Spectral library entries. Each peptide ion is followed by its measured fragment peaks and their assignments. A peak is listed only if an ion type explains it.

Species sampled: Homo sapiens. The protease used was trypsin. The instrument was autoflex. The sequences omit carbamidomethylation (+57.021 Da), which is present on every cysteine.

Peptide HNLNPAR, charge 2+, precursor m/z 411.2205
200.138	1	NL-CO internal
228.132	1	NL internal
229.130	2	y4²⁺
235.080	1	b2-NH3
252.108	6	b2
283.139	1	NPA internal
326.180	12	y3-NH3
342.174	2	NLN internal
343.205	11	y3
347.178	3	b3-H2O
365.190	2	b3
402.708	3	precursor-NH3²⁺
440.223	8	y4-NH3
451.238	2	a4
457.249	14	y4
462.204	3	b4-NH3
479.234	8	b4
553.305	1	y5-NH3
570.333	41	y5
647.322	2	b6
667.350	15	y6-NH3
684.376	100	y6
Match probability: 0.99